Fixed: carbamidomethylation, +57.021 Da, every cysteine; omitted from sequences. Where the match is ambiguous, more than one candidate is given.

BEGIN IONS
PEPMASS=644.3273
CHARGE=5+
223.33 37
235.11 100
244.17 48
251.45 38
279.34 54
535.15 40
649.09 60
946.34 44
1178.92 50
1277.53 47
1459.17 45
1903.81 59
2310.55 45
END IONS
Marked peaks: 244.17 y2, 235.11 b2
Possible peptides:
- AYMTTHKATEEDLAHVAVKNHENGVLNPK (about even, 60%)
- something unlisted (about even, 40%)

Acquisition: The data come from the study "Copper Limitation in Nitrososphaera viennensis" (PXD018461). organism=Nitrososphaera viennensis EN76. The study examines how the soil ammonia-oxidizing archaeon Nitrososphaera viennensis responds to copper limitation induced by the chelator TETA. Transcriptomics compared copper-limited and copper-replete cultures. Proteomics covered only two copper-limited cultures harvested on day 13, with no control proteomes. Conditions of this sample: strain: EN76; material: cells; treatment: copper limitation (TETA chelator); time: 13 days; extract: TRIzol protein extract. The digest was prepared with trypsin. Spectra from Q Exactive Plus. Peaks come from MaxQuant's processed lists, in which most multiply charged fragments are given as 1+.